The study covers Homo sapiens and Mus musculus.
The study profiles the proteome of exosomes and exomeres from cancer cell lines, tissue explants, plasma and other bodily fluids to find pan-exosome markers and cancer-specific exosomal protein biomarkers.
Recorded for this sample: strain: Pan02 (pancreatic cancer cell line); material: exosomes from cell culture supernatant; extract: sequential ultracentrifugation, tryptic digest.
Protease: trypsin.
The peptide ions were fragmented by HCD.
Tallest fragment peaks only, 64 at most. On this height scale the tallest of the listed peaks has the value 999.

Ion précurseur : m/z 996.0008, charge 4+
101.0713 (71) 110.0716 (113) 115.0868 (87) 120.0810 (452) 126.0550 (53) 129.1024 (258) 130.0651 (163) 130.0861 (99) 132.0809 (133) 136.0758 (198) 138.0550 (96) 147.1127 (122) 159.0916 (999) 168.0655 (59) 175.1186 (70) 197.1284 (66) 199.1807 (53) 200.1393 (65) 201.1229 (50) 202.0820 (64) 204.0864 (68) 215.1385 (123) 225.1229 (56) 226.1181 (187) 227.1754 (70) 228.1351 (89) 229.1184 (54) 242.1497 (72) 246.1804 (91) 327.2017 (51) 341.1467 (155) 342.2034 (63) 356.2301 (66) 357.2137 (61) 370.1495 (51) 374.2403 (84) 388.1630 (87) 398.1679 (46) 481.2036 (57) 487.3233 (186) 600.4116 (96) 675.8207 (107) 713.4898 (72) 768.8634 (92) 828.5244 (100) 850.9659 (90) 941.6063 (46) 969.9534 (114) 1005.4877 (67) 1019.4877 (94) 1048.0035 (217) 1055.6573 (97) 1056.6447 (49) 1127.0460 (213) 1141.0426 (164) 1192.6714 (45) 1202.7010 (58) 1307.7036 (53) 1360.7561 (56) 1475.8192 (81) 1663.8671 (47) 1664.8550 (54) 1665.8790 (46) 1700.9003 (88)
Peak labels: y1 +K (147.1127), y2 +V (246.1804), y3 +Q (374.2403), y4 +L (487.3233), y5 +I (600.4116), y6 +I (713.4898), y7 +D (828.5244), y8 +L (941.6063), y9 +N (1055.6573), y10 +F (1202.7010), y13 +DGT (1475.8192), y15 +PQ (1700.9003), y15 2+ (850.9659), b10 2+ (675.8207), b11 2+ +W (768.8634), b15 2+ (969.9534), b16 2+ +V (1019.4877), b17 2+ +G (1048.0035), b18 2+ +W (1141.0426), y1-H2O (129.1024), y1-NH3 (130.0861), y3-H2O (356.2301), y3-NH3 (357.2137), int(II-CO) (199.1807), int(NL-CO) (200.1393), int(VT) (201.1229), int(PQ) (226.1181), int(II) (227.1754), int(NL) (228.1351), int(LD) (229.1184), int(LQ) (242.1497), int(PQD) (341.1467), int(LDI) (342.2034), int(PQDG) (398.1679), Imm-Q (101.0713), Imm-F (120.0810), Imm-W (159.0916)
Assignment: (+57.02)-RRWVTFC(+57.02)SAEWPTFGVGWPQDGTFNLDIILQVK
Certainty: very low, 30%
Runners-up: RRWVTFC(+57.02)SAE(+57.02)WPTFGVGWPQDGTFNLDIILQVK - very low, 20%; another sequence or form - low, 50%
Localization is not certain.